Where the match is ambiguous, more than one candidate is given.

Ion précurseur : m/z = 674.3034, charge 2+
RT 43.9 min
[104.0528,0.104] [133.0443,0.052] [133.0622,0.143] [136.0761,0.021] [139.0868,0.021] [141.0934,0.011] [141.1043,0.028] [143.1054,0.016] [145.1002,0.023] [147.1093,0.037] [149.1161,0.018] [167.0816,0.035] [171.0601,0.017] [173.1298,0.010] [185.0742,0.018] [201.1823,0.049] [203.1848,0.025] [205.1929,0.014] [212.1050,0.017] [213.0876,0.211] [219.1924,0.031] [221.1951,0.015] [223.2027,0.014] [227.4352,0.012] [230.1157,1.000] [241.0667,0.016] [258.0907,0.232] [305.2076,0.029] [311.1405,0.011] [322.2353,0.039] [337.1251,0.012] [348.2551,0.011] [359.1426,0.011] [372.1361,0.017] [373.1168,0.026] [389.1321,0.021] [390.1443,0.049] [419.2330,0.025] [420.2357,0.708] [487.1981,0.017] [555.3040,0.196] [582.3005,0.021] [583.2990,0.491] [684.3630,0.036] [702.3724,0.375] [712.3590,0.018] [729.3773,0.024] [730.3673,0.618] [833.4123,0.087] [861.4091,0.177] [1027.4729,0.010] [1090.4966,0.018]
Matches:
* (+304.21)-DYFMPC(+57.02)PN (0.99)
PTMs: an iTRAQ 8-plex tag on the N-terminus and carbamidomethylation on C6
Precursor mass error: -1.4 ppm
Explained intensity: 87%
Bonds covered: 7 of 7
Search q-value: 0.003
Cleavage: one end was not made by the enzyme
Annotation: 133.0622 = y1, 230.1157 = y2, 390.1443 = y3, 487.1981 = y4, 420.2357 = b1, 583.2990 = b2, 730.3673 = b3, 861.4091 = b4, 213.0876 = y2-NH3, 372.1361 = y3-H2O, 373.1168 = y3-NH3, 712.3590 = b3-H2O, 555.3040 = a2, 702.3724 = a3, 833.4123 = a4, 258.0907 = int(PC(+57.02)), 311.1405 = int(YF), 389.1321 = int(MPC(+57.02)), 104.0528 = Imm-M, 133.0443 = Imm-C(cam), 136.0761 = Imm-Y

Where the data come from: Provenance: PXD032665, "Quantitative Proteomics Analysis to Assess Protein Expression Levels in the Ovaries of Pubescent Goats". Species sampled: Capra hircus. Experimental condition: strain: Anhui white goat; material: ovary; itraq mix: prepubertal and pubertal ovaries. Protease: trypsin. Tandem mass spectra were obtained on Q Exactive HF.